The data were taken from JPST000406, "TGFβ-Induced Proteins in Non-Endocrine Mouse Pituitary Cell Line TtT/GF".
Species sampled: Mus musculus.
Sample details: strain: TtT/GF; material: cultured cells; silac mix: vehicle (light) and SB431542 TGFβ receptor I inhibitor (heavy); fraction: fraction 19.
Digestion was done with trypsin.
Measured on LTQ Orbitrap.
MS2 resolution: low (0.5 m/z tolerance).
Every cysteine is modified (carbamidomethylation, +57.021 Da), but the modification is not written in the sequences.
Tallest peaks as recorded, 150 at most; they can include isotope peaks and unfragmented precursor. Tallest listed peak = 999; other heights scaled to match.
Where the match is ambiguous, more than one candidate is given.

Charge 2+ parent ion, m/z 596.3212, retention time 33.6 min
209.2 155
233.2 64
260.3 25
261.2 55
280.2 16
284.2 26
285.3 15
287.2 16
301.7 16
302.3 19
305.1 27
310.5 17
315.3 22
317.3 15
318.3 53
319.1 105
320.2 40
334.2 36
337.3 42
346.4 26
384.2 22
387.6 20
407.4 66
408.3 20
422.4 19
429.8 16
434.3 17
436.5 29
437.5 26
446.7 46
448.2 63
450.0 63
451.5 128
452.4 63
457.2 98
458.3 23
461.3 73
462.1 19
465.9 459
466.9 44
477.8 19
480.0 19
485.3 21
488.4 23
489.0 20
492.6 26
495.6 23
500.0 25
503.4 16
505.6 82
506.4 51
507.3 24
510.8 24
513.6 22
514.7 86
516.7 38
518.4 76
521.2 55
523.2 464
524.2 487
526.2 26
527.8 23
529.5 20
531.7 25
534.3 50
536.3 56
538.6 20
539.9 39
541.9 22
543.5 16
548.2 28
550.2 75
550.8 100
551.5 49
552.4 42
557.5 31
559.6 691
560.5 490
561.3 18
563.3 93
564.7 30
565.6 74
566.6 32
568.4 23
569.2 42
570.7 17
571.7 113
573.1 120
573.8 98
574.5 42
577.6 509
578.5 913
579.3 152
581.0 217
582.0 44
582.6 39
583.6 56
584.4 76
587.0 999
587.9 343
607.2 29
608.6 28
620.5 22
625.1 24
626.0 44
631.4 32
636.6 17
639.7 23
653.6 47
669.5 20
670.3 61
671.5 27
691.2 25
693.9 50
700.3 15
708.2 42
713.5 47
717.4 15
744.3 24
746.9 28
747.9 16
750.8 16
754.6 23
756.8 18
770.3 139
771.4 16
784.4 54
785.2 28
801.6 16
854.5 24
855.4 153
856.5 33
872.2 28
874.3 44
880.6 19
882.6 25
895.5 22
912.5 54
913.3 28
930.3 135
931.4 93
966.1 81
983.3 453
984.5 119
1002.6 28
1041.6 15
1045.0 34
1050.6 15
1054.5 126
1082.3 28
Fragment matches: 465.9: y4; 670.3: y6; 784.4: y7; 855.4: y8; 983.3: y9; 1054.5: y10; 209.2: b2; 912.5: b9; 319.1: b3-H2O; 587.0: precursor-H2O++; 466.9: y4 isotope; 671.5: y6 isotope; 785.2: y7 isotope; 856.5: y8 isotope; 913.3: b9 isotope; 984.5: y9 isotope
Best match: HAQANGFSVVR(+6.02), probability 99%
Modified residues: a heavy SILAC label on R11
Chemical formula: C45[13C]6H80N18O15
Explained intensity: 24%
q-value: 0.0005
Neutral mass: 1190.628 Da
Residues the ladder does not order: G6-F7, S8-V9, V10-R11